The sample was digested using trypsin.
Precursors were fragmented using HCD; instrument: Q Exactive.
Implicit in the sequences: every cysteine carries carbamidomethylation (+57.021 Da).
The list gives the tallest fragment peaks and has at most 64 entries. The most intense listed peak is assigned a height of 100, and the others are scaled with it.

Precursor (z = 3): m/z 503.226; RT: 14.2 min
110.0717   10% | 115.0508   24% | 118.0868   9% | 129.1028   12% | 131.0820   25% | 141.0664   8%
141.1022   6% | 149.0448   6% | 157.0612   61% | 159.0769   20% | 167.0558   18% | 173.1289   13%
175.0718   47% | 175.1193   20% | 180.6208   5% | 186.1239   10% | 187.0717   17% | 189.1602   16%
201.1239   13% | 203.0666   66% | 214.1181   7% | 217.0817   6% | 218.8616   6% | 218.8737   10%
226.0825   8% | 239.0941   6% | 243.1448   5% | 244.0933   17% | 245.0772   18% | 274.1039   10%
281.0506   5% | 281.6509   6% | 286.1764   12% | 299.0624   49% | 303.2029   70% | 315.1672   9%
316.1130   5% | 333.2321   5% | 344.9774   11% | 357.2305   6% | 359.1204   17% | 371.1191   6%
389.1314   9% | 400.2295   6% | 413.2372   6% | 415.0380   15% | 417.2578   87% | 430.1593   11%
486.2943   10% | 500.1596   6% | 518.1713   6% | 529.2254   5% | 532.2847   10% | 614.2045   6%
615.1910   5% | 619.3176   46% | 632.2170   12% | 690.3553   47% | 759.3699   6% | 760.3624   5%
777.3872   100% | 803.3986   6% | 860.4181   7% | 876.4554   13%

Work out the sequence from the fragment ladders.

The neutral mass of the precursor (m/z 503.226, 3+) is 1506.656 Da.

Reading the y ions from the C-terminus, with water plus a proton (19.018) as the start:
y1 175.1193: +156.1015 = R
y? 417.2578: +242.1385 = a gap that may be E + L/I, or K + N (this step gives no order)
y? 532.2847: +115.0269 = D
y? 619.3176: +87.0329 = S
y? 690.3553: +71.0377 = A
y? 777.3872: +87.0319 = S
y? 876.4554: +99.0682 = V
Going from the last y ion to the whole peptide (MH+): 631.21 = residues left unassigned

b ions read from the N-terminal end; the starting point is a proton (1.007):
b2 203.0666: +202.0593 = a gap that may be A + M, or D + S (this step gives no order)
b3 274.1039: +71.0373 = A
b4 389.1314: +115.0275 = D
b5 518.1713: +129.0399 = E
b6 632.2170: +114.0457 = N

The steps fix [202.0593 Da]ADENVSASD[242.1385 Da]R, where a mass stands for residues that they leave open.

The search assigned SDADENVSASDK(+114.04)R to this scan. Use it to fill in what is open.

- SD: calculated 202.059, observed 202.0593
- K(+114.04): calculated 242.138, observed 242.1385
Calculated mass 1506.655 Da; observed 1506.656 Da.

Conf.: 0.99
Assigned peaks: [(131.0820, "int SA-CO"), (141.0664, "int SA-H2O"), (159.0769, "int SA"), (175.0718, "a2"), (175.1193, "y1"), (186.1239, "int NV-CO"), (187.0717, "int DA"), (203.0666, "b2"), (214.1181, "int NV"), (217.0817, "int DE-CO"), (226.0825, "int EN-H2O"), (244.0933, "int EN"), (245.0772, "int DE"), (274.1039, "b3"), (316.1130, "int ADE"), (359.1204, "int DEN"), (371.1191, "b4-H2O"), (389.1314, "b4"), (400.2295, "y2-NH3"), (417.2578, "y2"), (430.1593, "int ADEN"), (500.1596, "b5-H2O"), (518.1713, "b5"), (532.2847, "y3"), (614.2045, "b6-H2O"), (615.1910, "b6-NH3"), (619.3176, "y4"), (632.2170, "b6"), (690.3553, "y5"), (759.3699, "y6-H2O"), (760.3624, "y6-NH3"), (777.3872, "y6"), (876.4554, "y7")]